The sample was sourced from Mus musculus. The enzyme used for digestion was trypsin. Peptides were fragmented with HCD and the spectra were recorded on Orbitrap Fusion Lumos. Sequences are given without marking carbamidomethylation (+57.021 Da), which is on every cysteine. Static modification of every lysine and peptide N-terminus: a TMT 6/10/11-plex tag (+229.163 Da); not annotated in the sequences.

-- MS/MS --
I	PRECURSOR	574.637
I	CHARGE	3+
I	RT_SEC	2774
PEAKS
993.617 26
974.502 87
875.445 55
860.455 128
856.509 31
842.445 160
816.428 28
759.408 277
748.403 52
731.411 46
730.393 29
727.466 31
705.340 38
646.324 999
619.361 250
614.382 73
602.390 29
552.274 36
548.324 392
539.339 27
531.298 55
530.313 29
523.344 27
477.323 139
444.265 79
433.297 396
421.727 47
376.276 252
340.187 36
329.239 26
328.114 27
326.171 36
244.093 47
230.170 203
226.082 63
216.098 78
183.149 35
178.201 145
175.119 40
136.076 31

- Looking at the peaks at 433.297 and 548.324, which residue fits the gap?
  The separation is 115.027, consistent with aspartate (D) at residue mass 115.027.

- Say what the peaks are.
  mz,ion
376.276,y1
433.297,y2
548.324,y3
619.361,y4
748.403,y5
329.239,b1
444.265,b2
531.298,b3
646.324,b4
759.408,b5
860.455,b6
974.502,b7
530.313,y3-H2O
730.393,y5-H2O
842.445,b6-H2O
731.411,a5
216.098,internal-TN
226.082,internal-NE-H2O
244.093,internal-NE
230.170,cleaved tag

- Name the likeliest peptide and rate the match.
  1. VDSDITNEADGK, 0.99

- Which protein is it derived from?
  Interferon-inducible GTPase 1 (Iigp1, Q9QZ85), residues 185 to 196.

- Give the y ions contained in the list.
  y1, y2, y3, y4 and y5.

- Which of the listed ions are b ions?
  b1, b2, b3, b4, b5, b6 and b7.